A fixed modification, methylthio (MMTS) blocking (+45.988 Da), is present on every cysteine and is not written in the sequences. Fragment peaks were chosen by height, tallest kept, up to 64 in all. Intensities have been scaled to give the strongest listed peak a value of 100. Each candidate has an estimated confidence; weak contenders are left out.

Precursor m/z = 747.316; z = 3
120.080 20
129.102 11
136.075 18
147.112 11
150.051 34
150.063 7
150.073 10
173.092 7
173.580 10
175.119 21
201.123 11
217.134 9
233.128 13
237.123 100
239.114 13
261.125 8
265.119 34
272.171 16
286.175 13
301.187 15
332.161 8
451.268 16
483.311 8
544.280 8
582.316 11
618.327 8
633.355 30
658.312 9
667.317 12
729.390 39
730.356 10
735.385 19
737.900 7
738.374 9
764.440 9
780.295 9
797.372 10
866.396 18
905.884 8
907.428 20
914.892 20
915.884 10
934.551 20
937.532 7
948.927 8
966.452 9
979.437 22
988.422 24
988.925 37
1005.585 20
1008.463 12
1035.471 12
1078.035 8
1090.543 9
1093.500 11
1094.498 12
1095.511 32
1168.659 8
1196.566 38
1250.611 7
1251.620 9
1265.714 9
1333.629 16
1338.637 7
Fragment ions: 175.119 (y1); 735.385 (y7); 907.428 (y9); 1008.463 (y10); 1095.511 (y11); 1196.566 (y12); 1333.629 (y13); 667.317 (y13(2+)); 914.892 (y18(2+)); 988.422 (y19(2+)); 265.119 (b2); 658.312 (y13-H2O(2+)); 905.884 (y18-H2O(2+)); 237.123 (a2); 120.080 (F immonium); 136.075 (Y immonium); 988.925 (y19(2+) iso1)
Top hit: TYFSCTSAHTSTGDGTAMVTR
Certainty: 0.90
Chemical formula: C91H142N26O34S3 | Theoretical neutral mass: 2238.9344 Da | Source protein: Succinate dehydrogenase [ubiquinone] flavoprotein subunit, mitochondrial (Sdha, Q8K2B3) | Location: 262-282 | Species: Mus musculus | Precursor neutral mass: 2238.926 Da | Residues whose order the peaks leave open: T1-Y2, S4-A8, G13-D14, G15-T20

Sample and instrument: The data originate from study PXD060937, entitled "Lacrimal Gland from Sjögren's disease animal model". The sample is from Mus musculus. The sample: material: lacrimal gland; strain: NOR/LtJ (NOD-derived); health: Sjögren's disease model (dry eye); time: 38 weeks of age; extract: urea lysate, S-Trap tryptic digest. The proteins were cleaved with trypsin. How were the spectra acquired? On Orbitrap Fusion ETD, using HCD.